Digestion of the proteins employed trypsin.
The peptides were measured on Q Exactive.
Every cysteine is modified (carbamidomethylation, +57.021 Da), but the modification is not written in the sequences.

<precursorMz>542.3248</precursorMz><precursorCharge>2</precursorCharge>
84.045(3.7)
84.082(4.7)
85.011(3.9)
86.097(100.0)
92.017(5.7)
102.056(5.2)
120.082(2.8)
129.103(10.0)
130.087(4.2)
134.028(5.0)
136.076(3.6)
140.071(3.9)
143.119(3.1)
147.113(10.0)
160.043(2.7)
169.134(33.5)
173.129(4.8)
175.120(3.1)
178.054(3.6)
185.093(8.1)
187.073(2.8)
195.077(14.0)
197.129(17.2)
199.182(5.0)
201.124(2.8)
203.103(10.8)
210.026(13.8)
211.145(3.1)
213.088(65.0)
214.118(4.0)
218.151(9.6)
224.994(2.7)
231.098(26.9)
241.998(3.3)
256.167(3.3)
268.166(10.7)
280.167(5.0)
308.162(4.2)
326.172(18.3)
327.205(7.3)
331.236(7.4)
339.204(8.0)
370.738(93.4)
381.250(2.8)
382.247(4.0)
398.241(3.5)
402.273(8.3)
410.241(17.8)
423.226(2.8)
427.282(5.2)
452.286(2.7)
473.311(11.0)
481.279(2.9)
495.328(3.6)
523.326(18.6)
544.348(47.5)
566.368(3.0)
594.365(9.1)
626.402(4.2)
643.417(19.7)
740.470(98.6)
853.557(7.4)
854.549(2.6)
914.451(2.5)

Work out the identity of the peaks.
immonium E-H2O 84.045
immonium K-NH3 84.082
immonium L/I 86.097
a1 102.056
y1-H2O 129.103
y1-NH3 130.087
y1 147.113
int(PV-CO) 169.134
int(PV) 197.129
y2-NH3 201.124
a2 203.103
int(LP) 211.145
b2-H2O 213.088
int(AAA) 214.118
y2 218.151
b2 231.098
int(AAL) 256.167
int(PVA) 268.166
b3-H2O 326.172
int(AAAL) 327.205
y3 331.236
int(PVAA) 339.204
y8++ 370.738
int(LPVA) 381.250
y4 402.273
int(PVAAA) 410.241
b4-H2O 423.226
y9++ 427.282
y5 473.311
int(PVAAAL) 523.326
y6 544.348
y7 643.417
y8 740.470
y9 853.557

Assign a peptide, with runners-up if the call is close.
ETLPVAAALAK
Match confidence: 0.99

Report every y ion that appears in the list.
y1, y2, y3, y4, y5, y6, y7, y8 and y9.